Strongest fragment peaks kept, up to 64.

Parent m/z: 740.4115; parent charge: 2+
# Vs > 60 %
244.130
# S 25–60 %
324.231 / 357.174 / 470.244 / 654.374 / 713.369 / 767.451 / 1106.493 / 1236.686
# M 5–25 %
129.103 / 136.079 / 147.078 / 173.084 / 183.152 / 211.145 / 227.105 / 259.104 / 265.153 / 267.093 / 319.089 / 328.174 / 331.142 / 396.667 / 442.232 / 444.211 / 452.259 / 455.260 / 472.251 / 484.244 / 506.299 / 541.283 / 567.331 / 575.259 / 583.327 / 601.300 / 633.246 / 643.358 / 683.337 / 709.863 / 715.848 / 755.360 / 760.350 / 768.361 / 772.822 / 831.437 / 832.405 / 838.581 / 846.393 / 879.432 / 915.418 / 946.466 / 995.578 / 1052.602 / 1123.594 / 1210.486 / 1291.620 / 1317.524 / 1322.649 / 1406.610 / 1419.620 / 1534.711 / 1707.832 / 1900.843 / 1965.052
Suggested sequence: PLLMQALPMGALPQ [very high, 99%]
Modifications: none
Molecular formula: C67H114N16O17S2
Error: +6.4 ppm
Explained intensity: 44%
Bonds covered: 9 of 13
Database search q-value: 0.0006
Protein match: HLA class II histocompatibility antigen gamma chain (CD74, P04233)
Residues: 112-125
Taxon: Homo sapiens
Observed mass: 1478.808 Da
What each peak is: y1 at 147.078, y2 at 244.130, y7 at 713.369, b2 at 211.145, b3 at 324.231, b4 at 455.260, b5 at 583.327, b6 at 654.374, b7 at 767.451, b11 at 1123.594, b12 at 1236.686, y2-NH3 at 227.105, a2 at 183.152, internal MQA at 331.142, internal PMGAL at 470.244

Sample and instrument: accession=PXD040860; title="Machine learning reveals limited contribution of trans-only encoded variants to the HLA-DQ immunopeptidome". The biological source of the sample is Homo sapiens. Recorded for this sample: run type: fraction series; strain: IHW09023; material: HLA-homozygous B lymphoblastoid cells; medium: RPMI with 15% fetal bovine serum and sodium pyruvate; extract: HLA-DQ-bound peptides (SPVL3 antibody affinity eluate); fraction: RP-HPLC fraction 26. Digestion protocol: none (no protease). The spectra were recorded on TripleTOF 5600.